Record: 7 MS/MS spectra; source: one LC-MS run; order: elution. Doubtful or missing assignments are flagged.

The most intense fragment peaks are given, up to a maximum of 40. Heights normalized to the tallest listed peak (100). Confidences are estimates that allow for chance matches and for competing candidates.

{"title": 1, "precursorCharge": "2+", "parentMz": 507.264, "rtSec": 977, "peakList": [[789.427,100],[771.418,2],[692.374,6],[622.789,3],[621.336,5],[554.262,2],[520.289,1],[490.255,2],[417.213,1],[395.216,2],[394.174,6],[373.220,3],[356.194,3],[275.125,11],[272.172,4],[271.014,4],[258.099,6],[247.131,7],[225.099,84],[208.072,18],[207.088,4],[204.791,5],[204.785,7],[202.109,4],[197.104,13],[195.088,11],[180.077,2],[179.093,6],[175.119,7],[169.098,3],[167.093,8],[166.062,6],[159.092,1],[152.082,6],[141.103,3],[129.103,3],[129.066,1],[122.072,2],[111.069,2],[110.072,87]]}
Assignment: SHPATFPTR
Estimated confidence: 0.99
Elemental formula: C45H68N14O13
Intensity explained: 72%
Taxon: Homo sapiens
Measured neutral mass: 1012.513 Da
Fragment assignments:
110.07  imm. H
141.10  int PA-CO
169.10  int PA
175.12  y1+
197.10  a2+
207.09  b2-H2O+
225.10  b2+
356.19  y3-NH3+
373.22  y3+
395.22  y7++
417.21  int PATF
520.29  y4+
621.34  y5+
692.37  y6+
771.42  y7-H2O+
789.43  y7+

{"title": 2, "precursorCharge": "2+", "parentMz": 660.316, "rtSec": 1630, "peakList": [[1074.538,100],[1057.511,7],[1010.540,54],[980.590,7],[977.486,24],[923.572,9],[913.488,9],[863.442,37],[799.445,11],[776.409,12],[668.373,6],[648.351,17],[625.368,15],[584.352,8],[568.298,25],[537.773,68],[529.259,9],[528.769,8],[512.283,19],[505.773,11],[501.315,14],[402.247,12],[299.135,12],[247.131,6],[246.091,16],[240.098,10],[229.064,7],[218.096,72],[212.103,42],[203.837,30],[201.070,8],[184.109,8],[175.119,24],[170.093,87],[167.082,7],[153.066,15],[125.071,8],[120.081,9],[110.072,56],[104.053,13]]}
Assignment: NMPNSQM[+15.9949]VNIR
Estimated confidence: 0.99
Elemental formula: C52H90N18O18S2
Intensity explained: 65%
Taxon: Homo sapiens
Measured neutral mass: 1318.617 Da
Fragment assignments:
104.05  imm. M
175.12  y1+
184.11  int PN-CO
212.10  int PN
218.10  a2+
229.06  b2-NH3+
246.09  b2+
299.14  int PNS
402.25  y3+
501.32  y4+
505.77  y9-CH4SO++
528.77  y9-H2O++
529.26  y9-NH3++
537.77  y9++
584.35  y5-CH4SO+
648.35  y5+
776.41  y6+
799.45  y7-CH4SO+
863.44  y7+
913.49  y8-CH4SO+
977.49  y8+
1010.54  y9-CH4SO+
1057.51  y9-NH3+
1074.54  y9+

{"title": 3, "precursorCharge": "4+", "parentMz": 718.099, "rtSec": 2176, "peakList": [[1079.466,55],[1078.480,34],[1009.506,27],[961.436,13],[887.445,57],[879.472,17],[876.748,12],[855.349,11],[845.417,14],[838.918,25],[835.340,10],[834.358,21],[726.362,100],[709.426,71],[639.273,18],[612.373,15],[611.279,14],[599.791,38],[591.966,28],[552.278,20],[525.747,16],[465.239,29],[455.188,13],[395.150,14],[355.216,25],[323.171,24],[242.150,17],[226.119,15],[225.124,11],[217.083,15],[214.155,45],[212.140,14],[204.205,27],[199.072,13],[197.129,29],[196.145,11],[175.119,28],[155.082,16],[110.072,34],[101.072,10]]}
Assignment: QLSEPC[+57.0215]HPFPPQPGVPGDNRPSYHR
Estimated confidence: 0.90
Elemental formula: C126H185N39O37S
Intensity explained: 72%
Taxon: Homo sapiens
Measured neutral mass: 2868.367 Da
Fragment assignments:
101.07  a1+
110.07  imm. H
155.08  int PG
175.12  y1+
197.13  int VP
199.07  int SE-H2O
214.16  a2+
217.08  int SE
225.12  b2-NH3+
226.12  int PQ
242.15  b2+
323.17  int PPQ
395.15  int PC[+57.0215]H
465.24  y7++
591.97  y16+++
599.79  y10++
639.27  int PC[+57.0215]HPF
726.36  y13++
834.36  b7-H2O+
835.34  b7-NH3+
838.92  y15++
876.75  y23+++
887.45  y16++
1009.51  y18++
1078.48  b9-H2O+
1079.47  b9-NH3+

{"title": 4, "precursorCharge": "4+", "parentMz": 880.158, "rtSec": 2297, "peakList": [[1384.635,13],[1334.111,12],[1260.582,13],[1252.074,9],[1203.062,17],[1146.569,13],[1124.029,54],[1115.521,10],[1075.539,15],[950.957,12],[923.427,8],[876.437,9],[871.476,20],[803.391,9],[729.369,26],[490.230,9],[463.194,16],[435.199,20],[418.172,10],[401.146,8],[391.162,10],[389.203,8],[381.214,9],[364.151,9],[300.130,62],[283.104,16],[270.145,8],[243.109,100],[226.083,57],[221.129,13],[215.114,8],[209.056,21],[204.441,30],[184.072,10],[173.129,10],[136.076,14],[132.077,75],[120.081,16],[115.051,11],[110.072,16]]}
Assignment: NQGYSTVTFDGTPSYGHTPSHHAAQFPNHSFK
Estimated confidence: 0.90
Elemental formula: C157H217N45O49
Intensity explained: 68%
Taxon: Homo sapiens
Measured neutral mass: 3516.603 Da
Fragment assignments:
110.07  imm. H
120.08  imm. F
136.08  imm. Y
215.11  a2+
226.08  b2-NH3+
243.11  b2+
283.10  b3-NH3+
300.13  b3+
364.15  int TFD
381.21  y3+
389.20  int STVT
435.20  a4+
463.19  b4+
729.37  y6+
876.44  y7+
923.43  y25+++
1075.54  y9+
1115.52  y20-NH3++
1124.03  y20++
1146.57  y10+
1203.06  y22++
1252.07  y23-NH3++
1260.58  y23++
1334.11  y24++
1384.64  y25++

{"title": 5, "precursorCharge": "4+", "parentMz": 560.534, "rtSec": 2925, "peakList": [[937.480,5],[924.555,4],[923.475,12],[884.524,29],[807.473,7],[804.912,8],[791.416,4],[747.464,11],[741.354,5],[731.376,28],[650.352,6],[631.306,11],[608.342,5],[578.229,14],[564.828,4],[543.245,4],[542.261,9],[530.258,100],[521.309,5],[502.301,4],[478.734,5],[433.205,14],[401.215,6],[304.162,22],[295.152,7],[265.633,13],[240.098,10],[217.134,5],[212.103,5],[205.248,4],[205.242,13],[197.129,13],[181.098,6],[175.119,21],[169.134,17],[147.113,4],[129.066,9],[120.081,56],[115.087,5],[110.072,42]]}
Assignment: RHILQVHPFSMDFTPEER
Estimated confidence: 0.99
Elemental formula: C100H151N29O28S
Intensity explained: 68%
Taxon: Homo sapiens
Measured neutral mass: 2238.107 Da
Fragment assignments:
110.07  imm. H
120.08  imm. F
175.12  y1+
265.63  y4++
304.16  y2+
433.21  y3+
530.26  y4+
564.83  b9++
578.23  int PFSMD
608.34  b10++
631.31  y5+
731.38  b12++
747.46  b6+
804.91  b13++
884.52  b7+

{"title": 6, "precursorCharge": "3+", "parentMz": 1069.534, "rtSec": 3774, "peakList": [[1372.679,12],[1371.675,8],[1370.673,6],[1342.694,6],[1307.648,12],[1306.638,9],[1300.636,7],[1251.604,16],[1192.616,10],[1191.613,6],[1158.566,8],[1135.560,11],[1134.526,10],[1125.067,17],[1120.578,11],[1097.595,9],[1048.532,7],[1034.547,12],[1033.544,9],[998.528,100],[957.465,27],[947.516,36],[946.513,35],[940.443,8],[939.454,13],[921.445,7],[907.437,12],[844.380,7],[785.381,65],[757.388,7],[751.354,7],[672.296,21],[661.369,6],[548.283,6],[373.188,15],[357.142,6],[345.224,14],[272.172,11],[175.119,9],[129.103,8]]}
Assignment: QSSPSTNAALPGPPAQLMDSSAVPGTALGTEPR isolated at M+1
Estimated confidence: 0.60
Measured neutral mass: 3205.580 Da (M+1 peak)
Fragment assignments:
175.12  y1+
272.17  y2+
548.28  int PGPPAQ
844.38  b9+
939.45  b10-H2O+
940.44  b10-NH3+
957.47  b10+
998.53  y10+
1097.60  y11+
1125.07  y23++
1342.69  y14+

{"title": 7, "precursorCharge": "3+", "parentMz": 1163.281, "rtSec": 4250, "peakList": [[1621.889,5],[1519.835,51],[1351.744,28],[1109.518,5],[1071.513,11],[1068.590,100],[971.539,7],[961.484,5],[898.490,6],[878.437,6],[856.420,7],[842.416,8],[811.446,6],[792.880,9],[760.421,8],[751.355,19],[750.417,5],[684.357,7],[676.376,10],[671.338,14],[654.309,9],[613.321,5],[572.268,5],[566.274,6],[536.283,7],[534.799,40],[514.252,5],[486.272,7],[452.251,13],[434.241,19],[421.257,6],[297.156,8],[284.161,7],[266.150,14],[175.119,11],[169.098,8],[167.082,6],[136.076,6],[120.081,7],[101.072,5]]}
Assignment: AESVANVNANTPSSELVALTPAPSVPPPTLAMVSR
Estimated confidence: 0.90
Elemental formula: C151H251N41O51S
Intensity explained: 68%
Taxon: Homo sapiens
Measured neutral mass: 3486.821 Da
Fragment assignments:
169.10  int PA
175.12  y1+
266.15  int PAP
284.16  int PSV
452.25  int PAPSV
486.27  y9++
514.25  int PSSEL
534.80  y10++
572.27  b6+
613.32  int PSSELV
654.31  b7-NH3+
671.34  b7+
760.42  y15++
856.42  b9+
971.54  y9+
1068.59  y10+
1071.51  b11+
1351.74  y13+
1519.84  y15+

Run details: Sample origin: Homo sapiens. Experimental condition: strain: U2OS; material: cells; method: Q Exactive HF; fraction: F2. The proteins had been digested by trypsin. Fragmentation mode: HCD.